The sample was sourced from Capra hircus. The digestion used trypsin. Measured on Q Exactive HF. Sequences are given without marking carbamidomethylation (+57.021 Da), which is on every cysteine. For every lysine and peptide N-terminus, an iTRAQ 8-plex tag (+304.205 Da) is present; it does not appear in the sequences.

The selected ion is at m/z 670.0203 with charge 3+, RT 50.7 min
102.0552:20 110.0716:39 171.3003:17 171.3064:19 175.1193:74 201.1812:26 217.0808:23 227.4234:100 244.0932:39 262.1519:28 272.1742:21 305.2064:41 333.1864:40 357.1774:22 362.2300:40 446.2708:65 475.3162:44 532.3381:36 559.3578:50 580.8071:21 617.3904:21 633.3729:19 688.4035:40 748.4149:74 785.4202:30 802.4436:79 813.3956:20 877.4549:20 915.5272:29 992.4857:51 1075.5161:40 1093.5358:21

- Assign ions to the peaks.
  175.1193 -> y1, 262.1519 -> y2, 333.1864 -> y3, 446.2708 -> y4, 559.3578 -> y5, 688.4035 -> y6, 802.4436 -> y7, 915.5272 -> y8, 362.2300 -> b1, 475.3162 -> b2, 532.3381 -> b3, 748.4149 -> b5, 877.4549 -> b6, 992.4857 -> b7, 1093.5358 -> b8, 785.4202 -> y7-NH3, 1075.5161 -> b8-H2O, 217.0808 -> TD internal, 244.0932 -> NE internal, 357.1774 -> LNE internal, 102.0552 -> Imm-E

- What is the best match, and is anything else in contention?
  {"GLGTDEDTLNEILASR": "99%"}

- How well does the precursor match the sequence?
  The calculated value is m/z 670.0215, and the resulting error is -1.8 ppm.

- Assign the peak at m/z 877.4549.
  The identity of the m/z 877.4549 peak is b6: the first 6 residues (GLGTDE), charge 1+.